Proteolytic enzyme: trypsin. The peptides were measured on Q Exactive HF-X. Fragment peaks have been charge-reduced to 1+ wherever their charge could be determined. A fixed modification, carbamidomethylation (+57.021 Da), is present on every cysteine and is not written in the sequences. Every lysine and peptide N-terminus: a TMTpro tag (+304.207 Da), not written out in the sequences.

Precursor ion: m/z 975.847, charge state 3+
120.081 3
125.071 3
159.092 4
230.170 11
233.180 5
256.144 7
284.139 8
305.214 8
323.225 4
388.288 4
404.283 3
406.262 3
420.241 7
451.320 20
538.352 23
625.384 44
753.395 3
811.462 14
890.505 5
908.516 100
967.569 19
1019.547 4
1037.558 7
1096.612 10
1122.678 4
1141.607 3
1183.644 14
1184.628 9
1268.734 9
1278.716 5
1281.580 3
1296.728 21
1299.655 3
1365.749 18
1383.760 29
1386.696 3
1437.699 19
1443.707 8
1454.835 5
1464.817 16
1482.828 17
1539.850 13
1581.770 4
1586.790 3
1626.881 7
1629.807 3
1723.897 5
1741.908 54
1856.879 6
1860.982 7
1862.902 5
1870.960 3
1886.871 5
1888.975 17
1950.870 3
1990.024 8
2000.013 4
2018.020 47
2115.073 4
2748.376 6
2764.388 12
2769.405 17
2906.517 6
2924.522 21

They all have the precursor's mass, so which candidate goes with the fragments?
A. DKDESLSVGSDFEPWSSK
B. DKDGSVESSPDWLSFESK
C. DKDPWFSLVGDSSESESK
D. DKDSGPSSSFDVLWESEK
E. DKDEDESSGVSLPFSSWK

Result: A, DKDESLSVGSDFEPWSSK.

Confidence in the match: 99%
Assigned peaks:
* 120.081 = Imm-F
* 159.092 = Imm-W
* 256.144 = internal PW-CO
* 284.139 = internal PW
* 305.214 = whole tag
* 420.241 = b(1)
* 451.320 = y(1)
* 538.352 = y(2)
* 625.384 = y(3)
* 811.462 = y(4)
* 890.505 = y(5)-H2O
* 908.516 = y(5)
* 967.569 = b(3)
* 1019.547 = y(6)-H2O
* 1037.558 = y(6)
* 1096.612 = b(4)
* 1183.644 = b(5)
* 1184.628 = y(7)
* 1268.734 = a(6)
* 1278.716 = b(6)-H2O
* 1296.728 = b(6)
* 1299.655 = y(8)
* 1365.749 = b(7)-H2O
* 1383.760 = b(7)
* 1386.696 = y(9)
* 1443.707 = y(10)
* 1454.835 = a(8)
* 1464.817 = b(8)-H2O
* 1482.828 = b(8)
* 1539.850 = b(9)
* 1626.881 = b(10)
* 1629.807 = y(12)
* 1723.897 = b(11)-H2O
* 1741.908 = b(11)
* 1860.982 = a(12)
* 1870.960 = b(12)-H2O
* 1888.975 = b(12)
* 1990.024 = a(13)
* 2000.013 = b(13)-H2O
* 2018.020 = b(13)
* 2115.073 = b(14)